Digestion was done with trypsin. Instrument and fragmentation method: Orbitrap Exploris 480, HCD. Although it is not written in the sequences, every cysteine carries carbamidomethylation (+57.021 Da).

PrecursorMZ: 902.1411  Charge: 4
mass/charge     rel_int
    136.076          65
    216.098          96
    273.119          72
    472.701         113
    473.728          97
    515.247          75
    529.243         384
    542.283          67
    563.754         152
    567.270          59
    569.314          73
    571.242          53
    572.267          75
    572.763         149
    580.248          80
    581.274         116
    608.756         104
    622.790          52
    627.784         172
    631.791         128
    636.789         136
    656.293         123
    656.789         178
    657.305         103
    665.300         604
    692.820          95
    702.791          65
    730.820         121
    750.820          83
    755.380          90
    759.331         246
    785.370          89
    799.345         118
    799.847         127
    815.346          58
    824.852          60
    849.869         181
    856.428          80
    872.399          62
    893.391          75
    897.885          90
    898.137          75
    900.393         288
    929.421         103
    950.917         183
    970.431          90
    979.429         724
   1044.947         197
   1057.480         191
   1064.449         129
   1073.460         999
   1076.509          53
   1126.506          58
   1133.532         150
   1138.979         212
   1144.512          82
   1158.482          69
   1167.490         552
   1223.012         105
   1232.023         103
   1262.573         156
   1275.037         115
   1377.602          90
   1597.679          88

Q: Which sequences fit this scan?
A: LPGHHDQSGQSQGMGMGTTTGYDEGGYTGERHEK
Est. probability: 99%

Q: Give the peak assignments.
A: immonium Y 136.076, int(QS) 216.098, int(QSG) 273.119, b(10)²⁺ 529.243, b(5) 542.283, b(11)-H2O²⁺ 563.754, y(10)²⁺ 567.270, y(4) 569.314, b(11)²⁺ 572.763, y(11)-H2O²⁺ 622.790, b(12)-H2O²⁺ 627.784, y(11)²⁺ 631.791, b(12)²⁺ 636.789, b(13)-H2O²⁺ 656.293, b(13)-NH3²⁺ 656.789, b(6) 657.305, b(13)²⁺ 665.300, b(14)²⁺ 730.820, b(15)-NH3²⁺ 750.820, y(6) 755.380, b(15)²⁺ 759.331, b(7) 785.370, y(14)²⁺ 799.345, y(14)²⁺ 13C 799.847, b(16)²⁺ 824.852, y(15)²⁺ 849.869, y(7) 856.428, b(8) 872.399, prec-NH3⁴⁺ 897.885, prec-NH3⁴⁺ 13C 898.137, y(16)²⁺ 900.393, b(9) 929.421, y(17)²⁺ 950.917, y(18)-H2O²⁺ 970.431, y(18)²⁺ 979.429, y(19)²⁺ 1044.947, b(10) 1057.480, y(20)-H2O²⁺ 1064.449, y(20)²⁺ 1073.460, y(9) 1076.509, b(11)-H2O 1126.506, y(10) 1133.532, y(21)²⁺ 1138.979, b(11) 1144.512, y(22)-H2O²⁺ 1158.482, y(22)²⁺ 1167.490, y(23)-NH3²⁺ 1223.012, y(11) 1262.573, y(24)²⁺ 1275.037, y(12) 1377.602, y(14) 1597.679

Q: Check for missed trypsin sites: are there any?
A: The chain stayed uncut after R31, which makes 1.

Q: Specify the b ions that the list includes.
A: b5, b6, b7, b8, b9, b10, b11, b12, b13, b14, b15 and b16.